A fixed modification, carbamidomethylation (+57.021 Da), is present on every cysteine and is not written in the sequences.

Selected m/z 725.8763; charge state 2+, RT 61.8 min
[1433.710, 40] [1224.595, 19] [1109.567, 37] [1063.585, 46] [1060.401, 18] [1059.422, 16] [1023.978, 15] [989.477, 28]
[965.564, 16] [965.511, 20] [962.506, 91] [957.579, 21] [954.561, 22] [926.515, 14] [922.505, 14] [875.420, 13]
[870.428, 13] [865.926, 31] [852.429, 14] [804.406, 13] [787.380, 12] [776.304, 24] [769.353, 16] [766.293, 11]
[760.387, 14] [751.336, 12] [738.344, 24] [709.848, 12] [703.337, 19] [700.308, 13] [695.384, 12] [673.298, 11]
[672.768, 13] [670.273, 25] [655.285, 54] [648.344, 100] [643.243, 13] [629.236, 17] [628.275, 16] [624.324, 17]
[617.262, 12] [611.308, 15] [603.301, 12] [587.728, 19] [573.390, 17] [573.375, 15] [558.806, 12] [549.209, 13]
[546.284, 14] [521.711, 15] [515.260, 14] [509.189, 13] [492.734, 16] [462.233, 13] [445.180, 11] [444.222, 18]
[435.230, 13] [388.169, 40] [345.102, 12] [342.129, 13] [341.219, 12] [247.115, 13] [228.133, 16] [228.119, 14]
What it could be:
#1 INNFSNLPQFTR | highly likely
PTMs: none; Molecular formula: C65H99N19O19; Calculated mass: 1449.7365 Da; Matched intensity: 23%; Bond coverage: 4 of 11; From protein: DUF748 domain-containing protein (SAMN05444388_11123, A0A1M5T805); Precursor neutral mass: 1449.738 Da
Fragment annotation:
228.13: b2
462.23: FSNL internal
546.28: y9-H2O^2+
603.30: y10-H2O^2+
648.34: y5
673.30: b6-NH3
962.51: y8
1109.57: y9

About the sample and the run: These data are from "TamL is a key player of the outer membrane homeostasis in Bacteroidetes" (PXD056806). In terms of species, the sample is from Flavobacterium johnsoniae. The peptides result from digestion with trypsin. Spectra from timsTOF Pro.